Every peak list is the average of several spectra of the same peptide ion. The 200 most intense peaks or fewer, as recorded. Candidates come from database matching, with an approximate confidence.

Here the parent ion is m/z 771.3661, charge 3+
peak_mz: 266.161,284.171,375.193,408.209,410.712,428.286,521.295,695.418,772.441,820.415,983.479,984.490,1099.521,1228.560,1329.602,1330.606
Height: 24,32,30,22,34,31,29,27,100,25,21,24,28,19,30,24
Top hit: RNHIGGNAYTEDC(cam)EGIQIHK
Confidence: 0.99
PTMs: carbamidomethylation on C13
Calculated monoisotopic mass: 2311.0764 Da
Matched intensity: 74%
Bond coverage: 10 of 19
From protein: UDP-galactopyranose mutase (glf, P37747)
Location: 33-52
Species: Escherichia coli
Stretches of unproven order: R1-H3, G5-N7, C13-E14, G15-I18, H19-K20
Ions assigned: 284.171: y2, 695.418: y6, 984.490: y8, 1099.521: y9, 1228.560: y10, 1329.602: y11, 408.209: b3, 521.295: b4, 375.193: b7++, 820.415: b8, 410.712: b8++, 983.479: b9, 266.161: y2-H2O, 1330.606: y11 iso1

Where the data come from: The sample is from Escherichia coli. Fragmentation was done with HCD.